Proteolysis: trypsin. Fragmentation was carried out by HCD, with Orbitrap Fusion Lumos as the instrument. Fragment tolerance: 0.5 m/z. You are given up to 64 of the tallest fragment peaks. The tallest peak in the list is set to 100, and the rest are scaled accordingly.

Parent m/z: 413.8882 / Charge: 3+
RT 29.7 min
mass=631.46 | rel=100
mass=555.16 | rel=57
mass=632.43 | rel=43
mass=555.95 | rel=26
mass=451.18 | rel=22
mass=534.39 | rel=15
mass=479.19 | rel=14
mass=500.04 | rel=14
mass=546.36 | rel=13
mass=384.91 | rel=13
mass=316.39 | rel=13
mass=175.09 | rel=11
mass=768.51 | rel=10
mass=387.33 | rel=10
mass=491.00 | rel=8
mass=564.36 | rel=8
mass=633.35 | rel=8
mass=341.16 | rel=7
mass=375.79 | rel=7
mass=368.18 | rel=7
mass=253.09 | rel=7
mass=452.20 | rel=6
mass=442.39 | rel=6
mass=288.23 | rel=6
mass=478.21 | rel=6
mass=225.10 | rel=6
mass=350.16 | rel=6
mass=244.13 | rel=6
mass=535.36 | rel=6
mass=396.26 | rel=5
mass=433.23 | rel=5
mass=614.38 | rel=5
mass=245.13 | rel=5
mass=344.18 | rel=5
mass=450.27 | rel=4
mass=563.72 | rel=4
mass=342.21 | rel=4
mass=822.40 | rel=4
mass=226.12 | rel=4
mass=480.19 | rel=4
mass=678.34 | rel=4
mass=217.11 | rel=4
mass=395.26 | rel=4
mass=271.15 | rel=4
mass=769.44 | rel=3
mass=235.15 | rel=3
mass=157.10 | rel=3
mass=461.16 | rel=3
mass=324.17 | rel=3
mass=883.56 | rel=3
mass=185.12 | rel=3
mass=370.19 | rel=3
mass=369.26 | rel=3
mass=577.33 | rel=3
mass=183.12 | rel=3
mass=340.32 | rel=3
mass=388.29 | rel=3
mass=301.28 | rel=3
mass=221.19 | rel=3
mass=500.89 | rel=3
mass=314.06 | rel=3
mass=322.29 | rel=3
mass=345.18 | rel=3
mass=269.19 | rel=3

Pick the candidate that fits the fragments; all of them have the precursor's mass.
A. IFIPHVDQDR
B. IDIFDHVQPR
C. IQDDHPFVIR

C = IQDDHPFVIR.

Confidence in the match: almost certain, 99%
Peak identities: {"y1": 175.09, "y2": 288.23, "y5 2+": 316.39, "y6 2+": 384.91, "y3": 387.33, "y3 isotope": 388.29, "y7 2+": 442.39, "y8 2+": 500.04, "y4": 534.39, "y4 isotope": 535.36, "y5": 631.46, "y5 isotope": 632.43, "y6": 768.51, "y6 isotope": 769.44, "y7": 883.56}